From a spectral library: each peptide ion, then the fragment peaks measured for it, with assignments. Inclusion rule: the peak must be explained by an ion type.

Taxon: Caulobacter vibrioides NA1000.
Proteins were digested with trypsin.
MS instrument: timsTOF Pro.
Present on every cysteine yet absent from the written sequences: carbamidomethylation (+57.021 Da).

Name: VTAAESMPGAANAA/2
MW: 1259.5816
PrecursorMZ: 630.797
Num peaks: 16
254.149 7 b3-H2O
297.154 6 internal PGAA
373.172 10 internal TAAE
454.230 5 b5-H2O
472.240 14 b5
482.233 25 internal PGAANA
541.263 20 b6-H2O
554.257 31 y7-NH3
559.271 33 b6
571.282 100 y7
672.301 26 b7-H2O
690.310 31 b7
844.382 13 b9
915.420 40 b10
986.460 23 b11
1100.509 7 b12
P(correct): 0.99

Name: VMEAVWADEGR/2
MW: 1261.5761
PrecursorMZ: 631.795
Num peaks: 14
231.114 7 b2
332.127 17 internal MEA
360.159 19 b3
367.170 7 y6^2+
431.195 28 b4
476.205 25 y4
486.233 6 internal EAVW
547.249 58 y5
573.258 4 y10-H2O^2+
733.329 100 y6
832.398 66 y7
903.434 42 y8
1015.453 6 y9-NH3
1032.473 34 y9
P(correct): 0.99